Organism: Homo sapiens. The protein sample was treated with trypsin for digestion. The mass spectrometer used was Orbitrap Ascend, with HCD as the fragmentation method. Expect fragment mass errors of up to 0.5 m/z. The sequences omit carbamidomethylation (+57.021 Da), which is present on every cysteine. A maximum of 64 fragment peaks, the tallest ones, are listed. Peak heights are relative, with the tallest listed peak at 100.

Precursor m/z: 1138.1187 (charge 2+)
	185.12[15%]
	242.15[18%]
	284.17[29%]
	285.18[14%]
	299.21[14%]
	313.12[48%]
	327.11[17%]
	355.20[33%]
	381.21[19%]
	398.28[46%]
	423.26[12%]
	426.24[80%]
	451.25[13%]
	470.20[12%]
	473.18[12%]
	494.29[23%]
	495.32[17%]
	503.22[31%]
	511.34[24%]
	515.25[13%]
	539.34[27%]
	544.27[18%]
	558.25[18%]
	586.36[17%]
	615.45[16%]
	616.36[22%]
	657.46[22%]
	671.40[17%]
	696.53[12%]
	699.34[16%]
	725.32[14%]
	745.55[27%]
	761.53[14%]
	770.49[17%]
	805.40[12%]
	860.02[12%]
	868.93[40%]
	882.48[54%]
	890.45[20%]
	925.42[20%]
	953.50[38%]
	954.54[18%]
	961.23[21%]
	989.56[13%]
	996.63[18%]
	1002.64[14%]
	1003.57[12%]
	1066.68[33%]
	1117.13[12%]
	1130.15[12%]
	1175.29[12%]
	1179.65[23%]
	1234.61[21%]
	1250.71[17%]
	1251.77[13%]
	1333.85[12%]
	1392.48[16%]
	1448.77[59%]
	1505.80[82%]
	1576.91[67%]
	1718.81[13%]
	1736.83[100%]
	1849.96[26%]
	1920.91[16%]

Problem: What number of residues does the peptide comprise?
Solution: 23 residues long.

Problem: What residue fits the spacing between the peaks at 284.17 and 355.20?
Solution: With a residue mass of 71.04, alanine (A) matches the gap of 71.03.

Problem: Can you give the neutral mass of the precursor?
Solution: 2274.223 Da = 2 × (m/z − 1.00728).

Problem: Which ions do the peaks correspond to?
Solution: y2 (242.15) | b3 (284.17) | y3 (299.21) | b4 (355.20) | a5 (398.28) | b5 (426.24) | y5 (503.22) | a6 (511.34) | b6 (539.34) | y6 (616.36) | a7 (671.40) | b7 (699.34) | b8 (770.49) | y17-18^2 (860.02) | y17^2 (868.93) | y8 (882.48) | y18^2 (925.42) | y9 (953.50) | y9+i (954.54) | y19^2 (961.23) | y20^2 (996.63) | y10 (1066.68) | y11 (1179.65) | y12 (1250.71) | y12+i (1251.77) | y14 (1448.77) | y15 (1505.80) | y16 (1576.91) | y17-18 (1718.81) | y17 (1736.83) | y18 (1849.96) | y19 (1920.91)

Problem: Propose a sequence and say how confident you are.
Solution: GLIAAICAGPTALLAHEIGFGSK[+8.0142]
Est. probability: 99%

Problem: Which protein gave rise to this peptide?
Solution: Parkinson disease protein 7 (PARK7, Q99497), residues 100 to 122.